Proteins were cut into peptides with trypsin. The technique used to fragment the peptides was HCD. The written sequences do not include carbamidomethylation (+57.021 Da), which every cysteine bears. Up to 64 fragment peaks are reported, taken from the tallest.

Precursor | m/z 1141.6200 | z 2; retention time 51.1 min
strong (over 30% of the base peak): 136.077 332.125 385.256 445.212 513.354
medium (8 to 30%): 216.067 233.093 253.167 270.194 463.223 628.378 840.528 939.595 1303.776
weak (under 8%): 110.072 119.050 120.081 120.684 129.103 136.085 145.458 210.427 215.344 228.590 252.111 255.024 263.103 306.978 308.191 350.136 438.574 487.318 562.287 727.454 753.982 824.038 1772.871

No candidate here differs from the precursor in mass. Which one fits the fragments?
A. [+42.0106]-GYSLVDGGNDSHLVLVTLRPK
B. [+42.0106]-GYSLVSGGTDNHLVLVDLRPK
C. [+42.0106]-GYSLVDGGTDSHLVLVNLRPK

B, namely [+42.0106]-GYSLVSGGTDNHLVLVDLRPK.

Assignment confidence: confident
Ion assignments:
- y(4), 513.354
- y(5), 628.378
- y(6), 727.454
- y(7), 840.528
- y(8), 939.595
- y(11), 1303.776
- b(2), 263.103
- b(3), 350.136
- b(4), 463.223
- b(5), 562.287
- y(1)-H2O, 129.103
- b(3)-H2O, 332.125
- b(4)-H2O, 445.212
- int. NH, 252.111
- int. LR, 270.194
- immonium H, 110.072
- immonium Y, 136.077